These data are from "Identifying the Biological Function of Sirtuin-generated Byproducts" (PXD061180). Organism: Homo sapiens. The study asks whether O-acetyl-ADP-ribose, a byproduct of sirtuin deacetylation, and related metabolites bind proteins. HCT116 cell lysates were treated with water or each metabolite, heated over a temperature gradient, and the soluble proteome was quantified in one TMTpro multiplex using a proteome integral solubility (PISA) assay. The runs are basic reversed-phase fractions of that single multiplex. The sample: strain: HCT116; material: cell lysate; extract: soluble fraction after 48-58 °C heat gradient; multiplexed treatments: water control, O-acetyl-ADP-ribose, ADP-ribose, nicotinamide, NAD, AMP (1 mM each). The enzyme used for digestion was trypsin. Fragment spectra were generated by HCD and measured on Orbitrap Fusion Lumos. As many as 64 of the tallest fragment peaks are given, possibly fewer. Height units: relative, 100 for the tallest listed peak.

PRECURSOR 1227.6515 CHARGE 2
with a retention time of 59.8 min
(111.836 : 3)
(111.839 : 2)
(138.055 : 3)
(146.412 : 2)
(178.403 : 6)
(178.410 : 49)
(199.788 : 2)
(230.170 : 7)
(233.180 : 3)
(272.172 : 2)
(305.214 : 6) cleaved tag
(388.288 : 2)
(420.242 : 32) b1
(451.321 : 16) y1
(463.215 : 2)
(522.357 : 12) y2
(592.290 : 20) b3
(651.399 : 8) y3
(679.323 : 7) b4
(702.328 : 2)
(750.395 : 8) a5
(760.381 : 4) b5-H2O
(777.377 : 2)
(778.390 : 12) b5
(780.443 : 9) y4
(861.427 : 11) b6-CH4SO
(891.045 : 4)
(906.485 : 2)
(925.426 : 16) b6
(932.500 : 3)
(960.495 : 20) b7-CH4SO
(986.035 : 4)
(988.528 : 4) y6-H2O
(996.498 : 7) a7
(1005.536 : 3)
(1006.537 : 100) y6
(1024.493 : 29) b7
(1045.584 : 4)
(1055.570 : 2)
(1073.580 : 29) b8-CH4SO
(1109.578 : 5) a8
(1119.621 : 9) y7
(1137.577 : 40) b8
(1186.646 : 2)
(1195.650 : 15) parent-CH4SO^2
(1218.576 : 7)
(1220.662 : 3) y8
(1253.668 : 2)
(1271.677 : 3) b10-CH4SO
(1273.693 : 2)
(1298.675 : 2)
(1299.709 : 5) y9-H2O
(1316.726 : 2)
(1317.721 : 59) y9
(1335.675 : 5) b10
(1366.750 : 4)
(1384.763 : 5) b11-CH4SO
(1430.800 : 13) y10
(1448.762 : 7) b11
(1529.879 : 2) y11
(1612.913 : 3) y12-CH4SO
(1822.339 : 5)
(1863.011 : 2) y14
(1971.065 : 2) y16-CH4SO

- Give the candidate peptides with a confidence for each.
  [TMTpro]-DGDSVM[Oxidation]VLPTIPEEEAK[TMTpro]
Confidence: 0.99
Other contenders: none found

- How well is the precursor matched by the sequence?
  The calculated m/z equals 1227.6501; accordingly, the error equals +1.1 ppm.

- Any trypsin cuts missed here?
  Zero missed sites.

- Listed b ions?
  b1, b3, b4, b5, b6, b7, b8, b10 and b11.

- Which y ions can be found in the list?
  y1, y2, y3, y4, y6, y7, y8, y9, y10, y11 and y14.